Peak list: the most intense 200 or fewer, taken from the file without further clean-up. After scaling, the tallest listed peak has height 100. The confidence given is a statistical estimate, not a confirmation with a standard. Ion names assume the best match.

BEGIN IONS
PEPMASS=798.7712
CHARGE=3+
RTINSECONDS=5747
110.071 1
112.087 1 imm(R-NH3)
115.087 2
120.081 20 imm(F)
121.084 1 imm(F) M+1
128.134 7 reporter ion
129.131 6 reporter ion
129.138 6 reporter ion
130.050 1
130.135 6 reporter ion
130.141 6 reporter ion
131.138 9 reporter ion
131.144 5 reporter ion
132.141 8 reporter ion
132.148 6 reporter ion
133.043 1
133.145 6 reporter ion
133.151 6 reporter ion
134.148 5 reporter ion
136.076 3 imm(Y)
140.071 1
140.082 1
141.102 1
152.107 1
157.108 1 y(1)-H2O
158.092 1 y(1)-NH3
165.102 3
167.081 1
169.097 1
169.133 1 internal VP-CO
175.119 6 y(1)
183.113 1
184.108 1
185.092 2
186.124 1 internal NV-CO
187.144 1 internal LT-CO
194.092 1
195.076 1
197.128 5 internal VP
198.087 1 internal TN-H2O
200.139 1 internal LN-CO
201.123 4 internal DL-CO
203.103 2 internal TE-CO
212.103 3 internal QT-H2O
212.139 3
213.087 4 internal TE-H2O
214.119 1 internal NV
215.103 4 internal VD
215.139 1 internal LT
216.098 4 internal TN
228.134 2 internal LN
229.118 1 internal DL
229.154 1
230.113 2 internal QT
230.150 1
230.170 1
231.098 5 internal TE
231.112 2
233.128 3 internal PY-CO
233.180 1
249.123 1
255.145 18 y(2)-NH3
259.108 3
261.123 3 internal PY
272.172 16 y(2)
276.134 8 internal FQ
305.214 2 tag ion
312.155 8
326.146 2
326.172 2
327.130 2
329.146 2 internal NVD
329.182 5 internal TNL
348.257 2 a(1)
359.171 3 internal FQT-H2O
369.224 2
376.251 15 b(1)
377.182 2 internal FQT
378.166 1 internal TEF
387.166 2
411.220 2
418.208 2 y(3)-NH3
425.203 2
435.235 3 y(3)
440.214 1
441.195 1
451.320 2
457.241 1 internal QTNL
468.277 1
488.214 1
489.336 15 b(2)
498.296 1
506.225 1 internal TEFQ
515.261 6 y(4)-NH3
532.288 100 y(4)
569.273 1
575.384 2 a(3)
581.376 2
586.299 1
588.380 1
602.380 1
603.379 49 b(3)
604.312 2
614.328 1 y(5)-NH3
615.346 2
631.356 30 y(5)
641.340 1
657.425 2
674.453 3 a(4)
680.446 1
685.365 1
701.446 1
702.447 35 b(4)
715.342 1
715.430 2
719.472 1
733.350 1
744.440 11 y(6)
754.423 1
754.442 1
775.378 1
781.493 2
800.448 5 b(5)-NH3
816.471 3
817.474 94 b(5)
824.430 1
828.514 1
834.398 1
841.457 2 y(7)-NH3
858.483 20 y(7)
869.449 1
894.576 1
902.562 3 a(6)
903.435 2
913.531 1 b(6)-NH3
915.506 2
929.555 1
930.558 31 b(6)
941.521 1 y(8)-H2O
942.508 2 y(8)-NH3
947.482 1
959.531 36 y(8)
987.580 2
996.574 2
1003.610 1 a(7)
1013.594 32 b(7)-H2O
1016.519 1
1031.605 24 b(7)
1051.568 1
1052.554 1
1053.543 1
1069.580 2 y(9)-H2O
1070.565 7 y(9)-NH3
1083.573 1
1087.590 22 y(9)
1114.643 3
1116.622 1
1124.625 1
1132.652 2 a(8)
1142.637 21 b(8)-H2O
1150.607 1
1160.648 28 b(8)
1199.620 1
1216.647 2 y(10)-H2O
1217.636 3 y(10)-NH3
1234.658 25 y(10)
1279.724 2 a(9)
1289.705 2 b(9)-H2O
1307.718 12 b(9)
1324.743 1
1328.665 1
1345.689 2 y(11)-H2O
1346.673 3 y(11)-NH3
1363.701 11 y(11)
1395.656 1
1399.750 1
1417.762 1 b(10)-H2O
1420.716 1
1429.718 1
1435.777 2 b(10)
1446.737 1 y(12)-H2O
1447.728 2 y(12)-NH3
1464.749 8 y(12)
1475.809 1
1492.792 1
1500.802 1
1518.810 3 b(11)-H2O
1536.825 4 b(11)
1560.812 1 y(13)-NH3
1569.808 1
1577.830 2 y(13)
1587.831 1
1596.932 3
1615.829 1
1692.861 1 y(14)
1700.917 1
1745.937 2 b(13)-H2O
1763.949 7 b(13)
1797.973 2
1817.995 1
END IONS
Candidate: (tmtpro)-ALNVDLTEFQTNLVPYPR 99%
Mods: a TMTpro tag on the N-terminus
Formula: C103[13C]7H173N25[15N]2O32
Theoretical neutral mass: 2393.2916 Da
Error: +0.1 ppm
Matched intensity: 88%
Cleavages seen: 17 of 17
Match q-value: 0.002
Observed mass: 2393.292 Da
Cleavage: one end was not made by the enzyme

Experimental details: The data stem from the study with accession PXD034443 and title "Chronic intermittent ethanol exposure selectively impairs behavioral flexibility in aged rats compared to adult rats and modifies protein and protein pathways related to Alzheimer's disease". Sampled organism(s): Rattus norvegicus. Conditions of this sample: material: hippocampus; time: aged (70 weeks old at start); tmt mix: ethanol gavage and water gavage rats; fraction: 9. Proteolytic enzyme: trypsin. The mass spectrometer used for acquisition was Q Exactive HF.